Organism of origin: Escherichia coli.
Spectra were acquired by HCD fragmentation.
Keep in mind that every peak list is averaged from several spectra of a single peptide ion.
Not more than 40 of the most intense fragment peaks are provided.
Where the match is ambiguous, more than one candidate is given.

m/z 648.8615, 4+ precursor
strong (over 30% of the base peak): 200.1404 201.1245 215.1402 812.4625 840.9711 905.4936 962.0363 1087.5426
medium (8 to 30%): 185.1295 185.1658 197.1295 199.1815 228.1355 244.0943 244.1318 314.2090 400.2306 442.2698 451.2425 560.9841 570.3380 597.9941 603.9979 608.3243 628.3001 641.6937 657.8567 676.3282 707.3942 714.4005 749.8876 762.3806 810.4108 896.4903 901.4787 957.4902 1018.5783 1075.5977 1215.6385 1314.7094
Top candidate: TVLENIIEGPVIVKGEPKEEATAR
Estimated probability: 99%
Modified residues: none
Molecular formula: C114H194N30O38
Share of listed intensity explained: 79%
Backbone bonds with an ion: 14 of 23
Protein: L-cystine transport system ATP-binding protein TcyN (tcyN, P37774)
Taxon: Escherichia coli
Residues the ladder does not order: T1-V2, P10-V11, G15-E16, P17-K18, E19-R24
Peak annotations:
y6	676.3282
y8 +PK	901.4787
y8^2	451.2425
y10 +GE	1087.5426
y11 +K	1215.6385
y11^2	608.3243
y12 +V	1314.7094
y12^2	657.8567
y13^2 +I	714.4005
y15^2 +PV	812.4625
y16^2 +G	840.9711
y16^3	560.9841
y17^2 +E	905.4936
y17^3	603.9979
y18^2 +I	962.0363
y18^3	641.6937
y19^2 +I	1018.5783
y20^2 +N	1075.5977
b2 +TV	201.1245
b3 +L	314.2090
y4-18	400.2306
y17-18^2	896.4903
internal-PV	197.1295
internal-NI-28	200.1404
internal-NI	228.1355
internal-EN	244.0943
internal-ATA	244.1318